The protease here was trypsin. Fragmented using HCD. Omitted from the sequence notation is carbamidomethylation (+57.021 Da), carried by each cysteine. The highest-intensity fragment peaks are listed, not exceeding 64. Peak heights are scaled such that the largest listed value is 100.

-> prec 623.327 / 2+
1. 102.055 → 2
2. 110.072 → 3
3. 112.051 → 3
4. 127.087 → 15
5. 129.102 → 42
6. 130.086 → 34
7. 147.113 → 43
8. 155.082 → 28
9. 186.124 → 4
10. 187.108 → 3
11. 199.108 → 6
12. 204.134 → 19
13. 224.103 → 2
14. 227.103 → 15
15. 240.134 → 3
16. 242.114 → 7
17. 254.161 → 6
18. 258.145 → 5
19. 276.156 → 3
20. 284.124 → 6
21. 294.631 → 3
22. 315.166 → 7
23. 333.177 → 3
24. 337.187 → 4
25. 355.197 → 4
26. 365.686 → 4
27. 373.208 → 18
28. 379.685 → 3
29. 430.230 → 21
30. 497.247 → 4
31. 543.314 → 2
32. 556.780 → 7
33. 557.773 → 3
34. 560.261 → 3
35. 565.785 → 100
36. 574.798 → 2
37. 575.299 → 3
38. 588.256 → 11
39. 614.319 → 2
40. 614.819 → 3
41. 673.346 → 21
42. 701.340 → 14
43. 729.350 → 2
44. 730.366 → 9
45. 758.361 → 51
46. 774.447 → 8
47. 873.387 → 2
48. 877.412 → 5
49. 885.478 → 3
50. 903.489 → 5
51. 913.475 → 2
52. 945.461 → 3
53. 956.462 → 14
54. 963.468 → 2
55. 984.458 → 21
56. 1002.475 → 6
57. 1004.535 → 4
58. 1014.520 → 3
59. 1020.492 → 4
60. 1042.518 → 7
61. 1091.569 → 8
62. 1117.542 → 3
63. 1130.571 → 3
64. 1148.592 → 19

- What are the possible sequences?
  1. PGSTETRALEGK, firm

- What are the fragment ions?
  immonium E: 102.055
a2: 127.087
y1-H2O: 129.102
y1-NH3: 130.086
y1: 147.113
b2: 155.082
y2-H2O: 186.124
y2-NH3: 187.108
y2: 204.134
b3-H2O: 224.103
b3: 242.114
y3-H2O: 315.166
y3: 333.177
y11²⁺: 574.798
y11²⁺ M+1: 575.299
precursor-H2O²⁺: 614.319
precursor-H2O²⁺ M+1: 614.819
b7: 729.350
y7: 774.447
y8-H2O: 885.478
y8: 903.489
b9: 913.475
y9: 1004.535
a10: 1014.520
b10: 1042.518
y10: 1091.569
y11-H2O: 1130.571
y11: 1148.592